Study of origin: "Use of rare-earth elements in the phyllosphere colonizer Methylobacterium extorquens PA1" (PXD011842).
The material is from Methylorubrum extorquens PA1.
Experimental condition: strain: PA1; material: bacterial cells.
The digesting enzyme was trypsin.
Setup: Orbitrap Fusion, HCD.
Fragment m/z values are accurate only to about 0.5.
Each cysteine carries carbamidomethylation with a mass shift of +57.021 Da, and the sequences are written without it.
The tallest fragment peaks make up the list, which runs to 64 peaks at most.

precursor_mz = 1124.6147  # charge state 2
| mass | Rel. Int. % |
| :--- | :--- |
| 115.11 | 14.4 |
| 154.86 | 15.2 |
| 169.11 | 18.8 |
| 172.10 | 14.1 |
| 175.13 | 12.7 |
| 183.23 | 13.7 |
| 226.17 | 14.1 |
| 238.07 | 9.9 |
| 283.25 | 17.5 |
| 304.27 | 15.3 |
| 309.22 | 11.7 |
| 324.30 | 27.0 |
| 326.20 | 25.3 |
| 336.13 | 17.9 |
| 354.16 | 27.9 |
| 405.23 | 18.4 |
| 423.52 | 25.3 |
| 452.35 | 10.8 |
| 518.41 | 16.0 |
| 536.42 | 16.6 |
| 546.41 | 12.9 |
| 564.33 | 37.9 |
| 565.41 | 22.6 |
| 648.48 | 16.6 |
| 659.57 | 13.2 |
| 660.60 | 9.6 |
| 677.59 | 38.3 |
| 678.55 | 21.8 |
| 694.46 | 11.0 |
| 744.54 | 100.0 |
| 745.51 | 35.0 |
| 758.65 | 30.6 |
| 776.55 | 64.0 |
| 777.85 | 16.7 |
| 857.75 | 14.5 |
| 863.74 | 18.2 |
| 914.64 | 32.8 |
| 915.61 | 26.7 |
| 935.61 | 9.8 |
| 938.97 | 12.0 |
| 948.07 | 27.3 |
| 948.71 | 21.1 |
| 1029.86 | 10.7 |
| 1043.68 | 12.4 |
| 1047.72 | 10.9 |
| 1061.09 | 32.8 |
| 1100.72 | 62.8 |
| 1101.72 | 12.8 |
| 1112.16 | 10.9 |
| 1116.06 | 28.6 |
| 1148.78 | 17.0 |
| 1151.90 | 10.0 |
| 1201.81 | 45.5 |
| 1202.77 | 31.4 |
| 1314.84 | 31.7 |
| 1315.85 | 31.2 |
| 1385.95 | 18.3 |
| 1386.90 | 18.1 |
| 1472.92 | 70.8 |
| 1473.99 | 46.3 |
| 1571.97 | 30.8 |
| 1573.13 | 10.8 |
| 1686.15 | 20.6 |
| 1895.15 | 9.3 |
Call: GAGPAPILVSALTGEGLPELTER
Conf.: 99%
Other candidates: none
Modifications: none
Calculated mass: 2247.2111 Da
Error: +1.7 ppm
Bond coverage: 17 of 22
Species: Methylorubrum extorquens
Neutral mass: 2247.215 Da
Assignments:
| m/z | ion |
|---|---|
| 175.13 | y1 |
| 283.25 | b4 |
| 304.27 | y2 |
| 405.23 | y3 |
| 518.41 | y4 |
| 536.42 | a7 |
| 546.41 | b7-H2O |
| 564.33 | b7 |
| 659.57 | b8-H2O |
| 677.59 | b8 |
| 678.55 | b8 13C |
| 744.54 | y6 |
| 745.51 | y6 13C |
| 758.65 | b9-H2O |
| 776.55 | b9 |
| 857.75 | y7 |
| 863.74 | b10 |
| 914.64 | y8 |
| 948.07 | y18++ |
| 1043.68 | y9 |
| 1047.72 | b12 |
| 1100.72 | y10 |
| 1101.72 | y10 13C |
| 1116.06 | precursor-H2O++ |
| 1148.78 | b13 |
| 1201.81 | y11 |
| 1202.77 | y11 13C |
| 1314.84 | y12 |
| 1315.85 | y12 13C |
| 1385.95 | y13 |
| 1386.90 | y13 13C |
| 1472.92 | y14 |
| 1473.99 | y14 13C |
| 1571.97 | y15 |
| 1573.13 | y15 13C |
| 1895.15 | y18 |